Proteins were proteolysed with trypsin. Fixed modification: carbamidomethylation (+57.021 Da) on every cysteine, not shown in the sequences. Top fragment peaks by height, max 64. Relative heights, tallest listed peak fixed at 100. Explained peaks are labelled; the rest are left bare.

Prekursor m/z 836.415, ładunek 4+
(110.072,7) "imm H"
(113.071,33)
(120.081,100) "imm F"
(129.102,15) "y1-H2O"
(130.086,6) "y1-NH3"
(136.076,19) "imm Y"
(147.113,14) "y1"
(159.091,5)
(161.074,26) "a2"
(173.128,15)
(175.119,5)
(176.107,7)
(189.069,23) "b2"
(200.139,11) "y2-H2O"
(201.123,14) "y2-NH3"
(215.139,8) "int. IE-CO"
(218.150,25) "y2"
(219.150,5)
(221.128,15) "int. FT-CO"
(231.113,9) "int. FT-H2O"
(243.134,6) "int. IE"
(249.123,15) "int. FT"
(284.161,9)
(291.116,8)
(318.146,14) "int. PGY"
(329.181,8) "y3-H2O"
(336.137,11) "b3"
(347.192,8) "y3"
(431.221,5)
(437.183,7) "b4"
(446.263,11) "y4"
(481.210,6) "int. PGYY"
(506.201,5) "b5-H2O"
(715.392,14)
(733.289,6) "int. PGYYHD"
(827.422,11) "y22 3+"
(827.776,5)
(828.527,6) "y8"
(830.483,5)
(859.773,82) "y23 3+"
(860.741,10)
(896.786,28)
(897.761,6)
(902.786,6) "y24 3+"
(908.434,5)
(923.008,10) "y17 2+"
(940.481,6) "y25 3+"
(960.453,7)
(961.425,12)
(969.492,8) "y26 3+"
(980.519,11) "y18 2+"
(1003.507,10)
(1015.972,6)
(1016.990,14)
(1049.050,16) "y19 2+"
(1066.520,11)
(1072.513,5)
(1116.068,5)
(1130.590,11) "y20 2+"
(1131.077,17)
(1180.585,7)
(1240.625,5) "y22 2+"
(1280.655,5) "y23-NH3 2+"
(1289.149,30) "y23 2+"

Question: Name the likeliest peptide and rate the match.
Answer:
- GMFTSIEPGYYHDGEFGIRLEDVALVVEAK, high

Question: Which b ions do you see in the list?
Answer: b2, b3 and b4.

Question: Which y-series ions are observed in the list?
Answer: y1, y2, y3, y4, y8, y17, y18, y19, y20, y22, y23, y24, y25 and y26.

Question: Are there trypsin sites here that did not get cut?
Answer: n = 1; after R19.